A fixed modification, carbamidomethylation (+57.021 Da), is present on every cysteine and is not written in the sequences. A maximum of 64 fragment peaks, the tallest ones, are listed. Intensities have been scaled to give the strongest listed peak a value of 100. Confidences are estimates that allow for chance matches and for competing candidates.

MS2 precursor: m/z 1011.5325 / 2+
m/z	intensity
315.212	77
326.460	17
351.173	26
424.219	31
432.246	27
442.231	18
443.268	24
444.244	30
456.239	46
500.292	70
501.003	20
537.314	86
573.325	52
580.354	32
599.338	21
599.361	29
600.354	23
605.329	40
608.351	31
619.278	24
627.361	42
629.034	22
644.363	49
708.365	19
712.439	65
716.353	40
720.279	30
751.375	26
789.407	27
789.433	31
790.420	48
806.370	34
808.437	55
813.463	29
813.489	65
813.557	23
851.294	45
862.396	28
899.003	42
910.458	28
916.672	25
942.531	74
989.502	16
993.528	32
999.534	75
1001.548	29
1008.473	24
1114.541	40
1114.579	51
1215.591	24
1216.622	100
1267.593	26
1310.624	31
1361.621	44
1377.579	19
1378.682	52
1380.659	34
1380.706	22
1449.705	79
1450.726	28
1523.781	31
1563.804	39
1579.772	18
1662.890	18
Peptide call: TTASVIAYTDGETLVGQPAK - confident
Calculated mass: 2021.0317 Da; Backbone bonds with an ion: 11 of 19; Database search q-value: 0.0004
Peaks accounted for:
315.212	77	unknown
326.460	17	unknown
351.173	26	unknown
424.219	31	unknown
432.246	27	unknown
442.231	18	b5-H2O+
443.268	24	y4+
444.244	30	unknown
456.239	46	unknown
500.292	70	y5+
501.003	20	unknown
537.314	86	unknown
573.325	52	b6+
580.354	32	unknown
599.338	21	unknown
599.361	29	y6+
600.354	23	unknown
605.329	40	unknown
608.351	31	unknown
619.278	24	unknown
627.361	42	unknown
629.034	22	unknown
644.363	49	b7+
708.365	19	unknown
712.439	65	y7+
716.353	40	y14-H2O++
720.279	30	unknown
751.375	26	unknown
789.407	27	b8-H2O+
789.433	31	unknown
790.420	48	unknown
806.370	34	unknown
808.437	55	unknown
813.463	29	unknown
813.489	65	y8+
813.557	23	unknown
851.294	45	unknown
862.396	28	unknown
899.003	42	unknown
910.458	28	y18++
916.672	25	unknown
942.531	74	y9+
989.502	16	unknown
993.528	32	unknown
999.534	75	y10+
1001.548	29	unknown
1008.473	24	unknown
1114.541	40	unknown
1114.579	51	y11+
1215.591	24	unknown
1216.622	100	unknown
1267.593	26	unknown
1310.624	31	b13+
1361.621	44	unknown
1377.579	19	unknown
1378.682	52	y13+
1380.659	34	unknown
1380.706	22	unknown
1449.705	79	y14+
1450.726	28	unknown
1523.781	31	unknown
1563.804	39	unknown
1579.772	18	b16+
1662.890	18	unknown

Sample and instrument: Sample details: organism: Vibrio parahaemolyticus; strain: RIMD2210633. Protein cleavage by trypsin.